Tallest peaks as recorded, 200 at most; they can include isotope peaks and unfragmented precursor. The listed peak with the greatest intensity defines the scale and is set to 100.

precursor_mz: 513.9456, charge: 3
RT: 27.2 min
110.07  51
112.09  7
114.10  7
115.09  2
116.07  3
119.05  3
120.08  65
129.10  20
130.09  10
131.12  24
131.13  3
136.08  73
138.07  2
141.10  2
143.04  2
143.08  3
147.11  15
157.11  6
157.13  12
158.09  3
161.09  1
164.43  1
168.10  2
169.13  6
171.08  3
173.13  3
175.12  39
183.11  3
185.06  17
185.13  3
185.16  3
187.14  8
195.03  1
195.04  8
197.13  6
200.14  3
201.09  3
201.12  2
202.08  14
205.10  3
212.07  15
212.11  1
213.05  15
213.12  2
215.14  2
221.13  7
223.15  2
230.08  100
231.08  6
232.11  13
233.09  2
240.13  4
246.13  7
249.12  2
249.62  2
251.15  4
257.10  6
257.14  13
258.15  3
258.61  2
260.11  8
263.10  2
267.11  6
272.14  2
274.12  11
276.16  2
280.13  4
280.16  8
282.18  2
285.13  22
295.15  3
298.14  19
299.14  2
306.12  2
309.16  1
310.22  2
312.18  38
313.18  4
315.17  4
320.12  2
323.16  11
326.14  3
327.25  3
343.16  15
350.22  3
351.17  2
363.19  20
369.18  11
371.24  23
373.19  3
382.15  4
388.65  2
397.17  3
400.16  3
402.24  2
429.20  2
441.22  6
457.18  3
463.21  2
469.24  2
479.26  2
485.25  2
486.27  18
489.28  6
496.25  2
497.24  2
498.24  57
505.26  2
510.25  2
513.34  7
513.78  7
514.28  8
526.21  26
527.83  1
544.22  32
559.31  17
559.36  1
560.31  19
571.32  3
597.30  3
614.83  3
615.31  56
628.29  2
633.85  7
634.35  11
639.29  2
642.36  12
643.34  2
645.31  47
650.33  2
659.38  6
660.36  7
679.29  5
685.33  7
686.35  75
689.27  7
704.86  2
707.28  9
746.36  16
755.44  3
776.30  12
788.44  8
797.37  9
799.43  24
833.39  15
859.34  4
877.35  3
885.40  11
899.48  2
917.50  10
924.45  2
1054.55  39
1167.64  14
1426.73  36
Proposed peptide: LC[+57.0215]VLHEKTPVSEK [99%]
PTMs: carbamidomethylation on C2
Elemental formula: C67H114N18O21S
Theoretical neutral mass: 1538.8127 Da
Precursor error: +1.5 ppm
Backbone bonds with an ion: 11 of 12
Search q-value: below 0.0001
From protein: Albumin (ALB, P02769)
Location: 483-495
Organism: Bos taurus
Observed mass: 1538.815 Da
Residues the ladder does not order: P9-V10
Interpreted peaks:
imm. H: 110.07
y1-H2O: 129.10
y1-NH3: 130.09
y1: 147.11
a2: 246.13
y2-H2O: 258.15
b2: 274.12
y2: 276.16
y5^2: 280.16
VLH internal: 350.22
y3: 363.19
b3: 373.19
VLHE internal: 479.26
b4: 486.27
HEKT internal: 496.25
C[+57.0215]VLH internal: 510.25
y5: 559.31
y11^2: 633.85
y11^2+i: 634.35
y6: 660.36
y12-H2O^2: 704.86
y7: 788.44
y8-H2O: 899.48
y8: 917.50
y9: 1054.55
y10: 1167.64
y12: 1426.73

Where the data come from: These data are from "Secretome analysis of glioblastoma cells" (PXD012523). Taxon: Homo sapiens. The study asks which proteins glioblastoma cells secrete under hypoxia in a PERK-dependent way. Conditioned serum-free media from LN308 cells were collected after 72 h under hypoxia or normoxia, with or without the PERK inhibitor GSK2606414, and analysed by label-free shotgun proteomics. Proteins were digested with trypsin. These spectra were measured on Q Exactive.